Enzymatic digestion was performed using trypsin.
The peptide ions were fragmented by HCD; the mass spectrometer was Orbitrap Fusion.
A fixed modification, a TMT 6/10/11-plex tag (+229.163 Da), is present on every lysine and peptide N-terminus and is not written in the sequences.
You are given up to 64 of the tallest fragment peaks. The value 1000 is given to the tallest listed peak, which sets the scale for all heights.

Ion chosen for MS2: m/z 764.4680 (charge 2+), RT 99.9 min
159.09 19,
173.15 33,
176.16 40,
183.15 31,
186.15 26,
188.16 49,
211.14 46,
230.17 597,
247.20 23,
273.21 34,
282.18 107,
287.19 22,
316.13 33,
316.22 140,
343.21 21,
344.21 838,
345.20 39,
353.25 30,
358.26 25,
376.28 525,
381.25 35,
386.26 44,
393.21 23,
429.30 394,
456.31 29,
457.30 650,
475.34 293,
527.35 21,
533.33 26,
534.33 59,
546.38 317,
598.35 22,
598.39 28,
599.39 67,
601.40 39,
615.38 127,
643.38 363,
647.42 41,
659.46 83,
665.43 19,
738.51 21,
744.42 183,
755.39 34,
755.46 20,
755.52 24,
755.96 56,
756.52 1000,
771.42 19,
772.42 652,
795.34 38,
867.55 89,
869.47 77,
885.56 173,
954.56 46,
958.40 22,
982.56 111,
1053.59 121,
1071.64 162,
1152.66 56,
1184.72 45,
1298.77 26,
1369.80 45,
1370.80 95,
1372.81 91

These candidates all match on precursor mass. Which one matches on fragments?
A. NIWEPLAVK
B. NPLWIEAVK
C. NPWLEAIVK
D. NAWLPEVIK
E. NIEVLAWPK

Best fit: A
How many b and y ions match? 16 for A, 8 for B, 8 for C, 4 for D and 6 for E.

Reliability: confident, 99%
Fragment matches: 159.09 = imm. W, 183.15 = int. PL-CO, 211.14 = int. PL, 230.17 = tag ion, 282.18 = int. PLA, 316.13 = int. WE, 316.22 = a_1, 344.21 = b_1, 358.26 = y_1-H2O, 376.28 = y_1, 381.25 = int. PLAV, 429.30 = a_2, 457.30 = b_2, 475.34 = y_2, 546.38 = y_3, 615.38 = a_3, 643.38 = b_3, 659.46 = y_4, 744.42 = a_4, 755.39 = b_4-NH3, 755.46 = prec-H2O²⁺, 755.96 = prec-NH3²⁺, 756.52 = y_5, 772.42 = b_4, 867.55 = y_6-H2O, 869.47 = b_5, 885.56 = y_6, 954.56 = a_6, 982.56 = b_6, 1053.59 = b_7, 1071.64 = y_7, 1152.66 = b_8, 1184.72 = y_8